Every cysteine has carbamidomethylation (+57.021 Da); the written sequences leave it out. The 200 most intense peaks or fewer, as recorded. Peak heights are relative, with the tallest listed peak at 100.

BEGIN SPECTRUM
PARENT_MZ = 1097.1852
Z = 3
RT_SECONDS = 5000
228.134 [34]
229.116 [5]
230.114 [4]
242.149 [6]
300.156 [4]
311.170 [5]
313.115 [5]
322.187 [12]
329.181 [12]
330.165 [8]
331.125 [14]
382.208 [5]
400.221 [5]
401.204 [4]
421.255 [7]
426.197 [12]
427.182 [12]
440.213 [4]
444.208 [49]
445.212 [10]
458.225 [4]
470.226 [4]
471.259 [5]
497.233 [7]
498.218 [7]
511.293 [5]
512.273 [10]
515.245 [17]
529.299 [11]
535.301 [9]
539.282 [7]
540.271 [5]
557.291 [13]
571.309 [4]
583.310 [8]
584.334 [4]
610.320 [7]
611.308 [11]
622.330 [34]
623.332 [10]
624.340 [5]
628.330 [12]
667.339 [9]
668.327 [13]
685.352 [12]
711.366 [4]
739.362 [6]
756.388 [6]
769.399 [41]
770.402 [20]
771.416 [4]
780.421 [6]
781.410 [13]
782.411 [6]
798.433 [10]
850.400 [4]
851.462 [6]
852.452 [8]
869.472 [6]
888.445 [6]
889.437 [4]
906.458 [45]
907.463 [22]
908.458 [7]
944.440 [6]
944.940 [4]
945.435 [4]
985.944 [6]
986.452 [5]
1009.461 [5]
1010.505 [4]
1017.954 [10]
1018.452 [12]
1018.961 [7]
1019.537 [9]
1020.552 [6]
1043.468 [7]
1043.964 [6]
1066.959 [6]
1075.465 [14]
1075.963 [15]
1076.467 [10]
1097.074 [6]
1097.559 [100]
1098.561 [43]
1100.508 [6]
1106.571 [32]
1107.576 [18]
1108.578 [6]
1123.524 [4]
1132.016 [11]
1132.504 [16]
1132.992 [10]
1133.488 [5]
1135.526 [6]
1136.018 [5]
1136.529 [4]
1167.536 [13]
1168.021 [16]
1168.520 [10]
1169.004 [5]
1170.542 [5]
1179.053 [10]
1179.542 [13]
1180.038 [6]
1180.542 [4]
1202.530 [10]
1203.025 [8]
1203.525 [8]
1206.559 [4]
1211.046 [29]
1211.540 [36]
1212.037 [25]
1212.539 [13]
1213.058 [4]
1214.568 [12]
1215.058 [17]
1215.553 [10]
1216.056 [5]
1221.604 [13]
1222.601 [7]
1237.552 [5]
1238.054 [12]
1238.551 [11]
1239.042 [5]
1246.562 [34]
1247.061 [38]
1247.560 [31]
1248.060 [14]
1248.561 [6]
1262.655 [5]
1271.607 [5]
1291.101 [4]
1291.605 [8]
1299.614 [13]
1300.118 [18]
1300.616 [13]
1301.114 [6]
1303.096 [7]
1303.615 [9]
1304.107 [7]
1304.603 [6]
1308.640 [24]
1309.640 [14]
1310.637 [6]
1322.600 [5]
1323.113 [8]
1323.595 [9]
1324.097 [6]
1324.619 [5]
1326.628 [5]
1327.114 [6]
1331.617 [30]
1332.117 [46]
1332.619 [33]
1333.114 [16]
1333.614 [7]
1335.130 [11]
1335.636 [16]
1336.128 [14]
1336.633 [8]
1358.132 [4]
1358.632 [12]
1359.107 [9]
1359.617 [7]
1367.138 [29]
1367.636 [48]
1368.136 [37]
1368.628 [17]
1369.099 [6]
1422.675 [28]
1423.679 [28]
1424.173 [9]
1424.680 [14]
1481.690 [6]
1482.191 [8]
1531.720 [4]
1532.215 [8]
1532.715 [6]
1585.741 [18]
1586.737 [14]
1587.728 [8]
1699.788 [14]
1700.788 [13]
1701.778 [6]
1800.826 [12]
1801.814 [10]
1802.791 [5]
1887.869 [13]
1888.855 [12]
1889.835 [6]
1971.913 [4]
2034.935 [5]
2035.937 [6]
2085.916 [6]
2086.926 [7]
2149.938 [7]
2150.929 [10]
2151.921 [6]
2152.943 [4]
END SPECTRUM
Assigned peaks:
mz,ion
228.134,b2
229.116,DI internal
230.114,ASA internal
242.149,IAG internal
300.156,DIA internal
311.170,b3-H2O
313.115,NTD-H2O internal
322.187,y2
329.181,b3
330.165,TDI internal
331.125,NTD internal
401.204,TDIA internal
421.255,y3
426.197,b4-H2O
427.182,b4-NH3
444.208,b4
445.212,b4 iso1
529.299,a5
535.301,y4
539.282,b5-H2O
540.271,b5-NH3
557.291,b5
610.320,b6-H2O
611.308,y10++
622.330,y5
623.332,y5 iso1
624.340,y5 iso2
628.330,b6
667.339,b7-H2O
668.327,b7-NH3
685.352,b7
769.399,y6
770.402,y6 iso1
780.421,b8-H2O
781.410,b8-NH3
782.411,b8-NH3 iso1
798.433,b8
850.400,y14++
851.462,b9-H2O
852.452,b9-NH3
869.472,b9
888.445,y7-H2O
889.437,y7-NH3
906.458,y7
907.463,y7 iso1
944.440,y16++
944.940,y16++ iso1
945.435,y16++ iso2
1010.505,b11-NH3
1017.954,y17++
1018.452,y17++ iso1
1018.961,y17++ iso2
1019.537,y8
1043.468,y18-CH4SO++
1043.964,y18-CH4SO++ iso1
1066.959,y18-NH3++
1075.465,y18++
1075.963,y18++ iso1
1076.467,y18++ iso2
1106.571,y9
1107.576,y9 iso1
1108.578,y9 iso2
1132.016,y19++
1135.526,y20-CH4SO++
1136.018,y20-CH4SO++ iso1
1136.529,y20-CH4SO++ iso2
1167.536,y20++
1202.530,y21-NH3++
1203.025,y21-NH3++ iso1
1203.525,y21-NH3++ iso2
1211.046,y21++
1211.540,y21++ iso1
1212.037,y21++ iso2
1212.539,y21++ iso3
1214.568,y22-CH4SO++
1221.604,y10
1222.601,y10 iso1
1237.552,y22-H2O++
1238.054,y22-NH3++
1238.551,y22-NH3++ iso1
1239.042,y22-NH3++ iso2
1246.562,y22++
1247.061,y22++ iso1
1247.560,y22++ iso2
1248.060,y22++ iso3
1291.605,y11-NH3
1299.614,y24-CH4SO++
1300.118,y24-CH4SO++ iso1
1300.616,y24-CH4SO++ iso2
1301.114,y24-CH4SO++ iso3
1303.096,y23++
1308.640,y11
1309.640,y11 iso1
1310.637,y11 iso2
1322.600,y24-H2O++
1323.113,y24-H2O++ iso1
1331.617,y24++
1332.117,y24++ iso1
1332.619,y24++ iso2
1333.114,y24++ iso3
1335.130,y25-CH4SO++
1335.636,y25-CH4SO++ iso1
1336.128,y25-CH4SO++ iso2
1336.633,y25-CH4SO++ iso3
1358.132,y25-H2O++
1358.632,y25-NH3++
1367.138,y25++
1367.636,y25++ iso1
1368.136,y25++ iso2
1368.628,y25++ iso3
1422.675,y12
1423.679,y12 iso1
1424.680,y12 iso2
1531.720,y28++
1532.215,y28++ iso1
1532.715,y28++ iso2
1585.741,y13
1586.737,y13 iso1
1587.728,y13 iso2
1699.788,y14
1700.788,y14 iso1
1701.778,y14 iso2
1800.826,y15
1801.814,y15 iso1
1887.869,y16
2085.916,y18-CH4SO
2086.926,y18-CH4SO iso1
2149.938,y18
2150.929,y18 iso1
2151.921,y18 iso2
Likeliest peptide: LNTDIAGLASAIDM[Oxidation]STNYNSDSLHFSNVFR
ID confidence: very high, 99%
Modified residues: oxidation on M14; Formula: C141H217N39O50S; Precursor error: -0.6 ppm; Share of listed intensity explained: 75%; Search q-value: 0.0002; Source protein: Apolipoprotein B-100 (APOB, P04114); Residues: 1868-1897; Taxon: Homo sapiens; Observed mass: 3288.534 Da

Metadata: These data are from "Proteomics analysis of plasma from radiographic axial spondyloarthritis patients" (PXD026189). Sampled organism(s): Homo sapiens. Sample conditions: material: depleted plasma; time: baseline; treatment: none (pre-treatment); clinical group: axial spondyloarthritis, non-responder. The proteins underwent trypsin digestion. Mass spectrometer: Q Exactive HF.